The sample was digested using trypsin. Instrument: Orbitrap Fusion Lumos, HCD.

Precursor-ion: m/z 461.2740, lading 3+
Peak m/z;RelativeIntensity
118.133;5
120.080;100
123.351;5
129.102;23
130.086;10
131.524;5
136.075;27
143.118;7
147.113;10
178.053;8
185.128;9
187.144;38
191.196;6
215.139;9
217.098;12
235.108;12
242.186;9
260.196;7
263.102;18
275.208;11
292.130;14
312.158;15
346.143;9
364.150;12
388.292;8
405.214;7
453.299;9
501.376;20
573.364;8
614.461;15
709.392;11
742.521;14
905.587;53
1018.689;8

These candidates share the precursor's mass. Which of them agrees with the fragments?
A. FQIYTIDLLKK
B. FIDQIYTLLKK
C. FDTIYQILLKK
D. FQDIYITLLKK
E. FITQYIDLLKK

FDTIYQILLKK, candidate C.

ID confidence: 99%
Peak annotations: 120.080 (imm F) | 129.102 (y1-H2O) | 130.086 (y1-NH3) | 136.075 (imm Y) | 147.113 (y1) | 187.144 (int TI-CO) | 215.139 (int TI) | 235.108 (a2) | 242.186 (int LK) | 263.102 (b2) | 275.208 (y2) | 292.130 (int YQ) | 346.143 (b3-H2O) | 364.150 (b3) | 388.292 (y3) | 405.214 (int IYQ) | 453.299 (y7^2+) | 501.376 (y4) | 614.461 (y5) | 742.521 (y6) | 905.587 (y7)